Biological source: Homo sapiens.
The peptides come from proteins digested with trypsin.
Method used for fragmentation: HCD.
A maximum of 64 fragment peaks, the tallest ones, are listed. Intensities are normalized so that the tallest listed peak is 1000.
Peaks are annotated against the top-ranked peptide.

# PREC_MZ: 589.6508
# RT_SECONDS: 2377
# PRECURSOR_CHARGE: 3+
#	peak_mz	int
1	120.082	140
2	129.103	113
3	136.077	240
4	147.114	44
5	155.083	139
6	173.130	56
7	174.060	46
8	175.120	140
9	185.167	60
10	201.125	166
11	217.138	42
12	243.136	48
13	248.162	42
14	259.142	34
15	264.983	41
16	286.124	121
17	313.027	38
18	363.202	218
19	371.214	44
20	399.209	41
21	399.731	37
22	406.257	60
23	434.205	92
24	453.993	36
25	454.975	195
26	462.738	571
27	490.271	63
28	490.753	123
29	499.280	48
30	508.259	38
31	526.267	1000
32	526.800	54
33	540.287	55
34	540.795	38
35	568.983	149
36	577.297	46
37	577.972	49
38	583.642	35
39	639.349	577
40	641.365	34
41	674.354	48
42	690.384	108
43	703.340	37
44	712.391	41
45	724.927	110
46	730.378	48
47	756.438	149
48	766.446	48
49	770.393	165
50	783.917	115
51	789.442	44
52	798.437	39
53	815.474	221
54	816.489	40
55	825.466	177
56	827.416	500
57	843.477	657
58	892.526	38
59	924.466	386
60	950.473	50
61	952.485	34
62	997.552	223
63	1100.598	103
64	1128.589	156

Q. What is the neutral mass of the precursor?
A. 1765.931 Da = 3 × (m/z − 1.00728).

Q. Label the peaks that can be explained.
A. {"175.120": "y1 +R", "363.202": "y3 +ST", "526.267": "y4 +Y", "639.349": "y5 +I", "770.393": "y6 +M", "827.416": "y7 +G", "924.466": "y8 +P", "462.738": "y8^2", "783.917": "y14^2", "201.125": "b2 +LS", "756.438": "b7", "843.477": "b8 +S", "997.552": "b10 +PG", "499.280": "b10^2", "1128.589": "b11 +M", "259.142": "y2-17", "508.259": "y4-18", "825.466": "b8-18", "490.271": "b10-18^2", "173.130": "a2", "815.474": "a8", "1100.598": "a11", "583.642": "prec-18^3", "155.083": "int. PG", "286.124": "int. PGM", "399.209": "int. PGMI", "136.077": "imm. Y"}

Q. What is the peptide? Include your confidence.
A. LSLRQTGSPGMIYSTR (prob. 99%)

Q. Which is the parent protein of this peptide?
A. Voltage-gated potassium channel subunit beta-2 (KCNAB2, Q13303), residues 13 to 28.

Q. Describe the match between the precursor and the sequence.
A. Against the calculated m/z of 589.6454, the error is +9.1 ppm.

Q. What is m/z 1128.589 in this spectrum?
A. mz=1128.589; ion=b11; description=the first 11 residues (LSLRQTGSPGM), charge 1+

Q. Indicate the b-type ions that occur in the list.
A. b2, b7, b8, b10 and b11.